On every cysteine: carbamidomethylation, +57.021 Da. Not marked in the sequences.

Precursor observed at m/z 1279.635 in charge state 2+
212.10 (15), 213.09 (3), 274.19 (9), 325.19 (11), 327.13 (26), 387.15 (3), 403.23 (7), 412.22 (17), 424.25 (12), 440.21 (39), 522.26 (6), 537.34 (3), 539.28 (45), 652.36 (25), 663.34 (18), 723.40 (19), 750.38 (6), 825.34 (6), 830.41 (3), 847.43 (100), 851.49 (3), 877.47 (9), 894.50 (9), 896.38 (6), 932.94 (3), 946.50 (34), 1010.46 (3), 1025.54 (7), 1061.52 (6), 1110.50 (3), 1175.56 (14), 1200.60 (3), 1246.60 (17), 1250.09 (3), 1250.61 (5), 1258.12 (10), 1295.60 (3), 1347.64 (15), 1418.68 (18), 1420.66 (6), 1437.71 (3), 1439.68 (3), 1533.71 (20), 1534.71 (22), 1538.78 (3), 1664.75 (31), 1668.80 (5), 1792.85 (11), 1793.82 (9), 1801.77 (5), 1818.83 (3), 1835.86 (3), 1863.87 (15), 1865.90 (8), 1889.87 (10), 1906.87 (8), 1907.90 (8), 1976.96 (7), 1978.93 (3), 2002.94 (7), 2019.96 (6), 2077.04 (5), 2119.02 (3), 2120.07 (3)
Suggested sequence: DPNIVIAK[+43.0058]MDATANDVPSPYEVR
Assignment confidence: confident
Modified residues: carbamylation on K8
Theoretical neutral mass: 2557.2483 Da
Intensity explained: 80%
Taxon: Homo sapiens
Measured neutral mass: 2557.255 Da
Peak assignments: y2 at 274.19; y3 at 403.23; y5 at 663.34; y6 at 750.38; y7 at 847.43; y8 at 946.50; y9 at 1061.52; y10 at 1175.56; y11 at 1246.60; y12 at 1347.64; y13 at 1418.68; y14 at 1533.71; y15 at 1664.75; y16 at 1835.86; y17 at 1906.87; y18 at 2019.96; b2 at 213.09; b3 at 327.13; b4 at 440.21; b5 at 539.28; b6 at 652.36; b7 at 723.40; b8 at 894.50; b9 at 1025.54; y7-NH3 at 830.41; y16-NH3 at 1818.83; y17-NH3 at 1889.87; y18-NH3 at 2002.94; b8-NH3 at 877.47; a4 at 412.22; internal-PN at 212.10; internal-PNI at 325.19; internal-PNIV at 424.25; internal-PNIVI at 537.34; y14 M+1 at 1534.71

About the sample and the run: Species of origin: Homo sapiens. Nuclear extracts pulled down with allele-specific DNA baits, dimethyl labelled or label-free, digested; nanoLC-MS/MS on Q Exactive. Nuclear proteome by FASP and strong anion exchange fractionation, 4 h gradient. The sample: strain: LoVo. Digestion of the proteins employed trypsin. The spectra were recorded with HCD fragmentation.